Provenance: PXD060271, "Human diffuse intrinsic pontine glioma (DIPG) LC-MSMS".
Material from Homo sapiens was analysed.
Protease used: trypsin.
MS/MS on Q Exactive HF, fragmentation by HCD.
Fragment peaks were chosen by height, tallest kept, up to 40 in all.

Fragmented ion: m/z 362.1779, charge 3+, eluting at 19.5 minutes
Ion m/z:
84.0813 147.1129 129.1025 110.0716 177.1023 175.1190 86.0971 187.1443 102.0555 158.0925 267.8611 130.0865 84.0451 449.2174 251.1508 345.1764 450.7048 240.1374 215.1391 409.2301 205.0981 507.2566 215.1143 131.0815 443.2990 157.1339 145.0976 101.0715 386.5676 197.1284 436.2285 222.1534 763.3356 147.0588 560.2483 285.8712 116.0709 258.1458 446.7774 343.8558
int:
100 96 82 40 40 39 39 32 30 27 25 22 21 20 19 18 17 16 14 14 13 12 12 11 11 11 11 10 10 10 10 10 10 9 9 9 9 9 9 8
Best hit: ALHNAEC(pam)QK
Reliability: leaning, 75%
Precursor neutral mass: 1083.512 Da
Explained peaks:
* 84.0451 = E-18 immonium
* 84.0813 = K-17 immonium
* 86.0971 = L/I immonium
* 101.0715 = Q immonium
* 102.0555 = E immonium
* 110.0716 = H immonium
* 129.1025 = y1-18
* 130.0865 = y1-17
* 147.1129 = y1
* 157.1339 = a2
* 258.1458 = y2-17
* 436.2285 = b4
* 449.2174 = y3
* 450.7048 = y7^2
* 560.2483 = y4-18
* 763.3356 = y6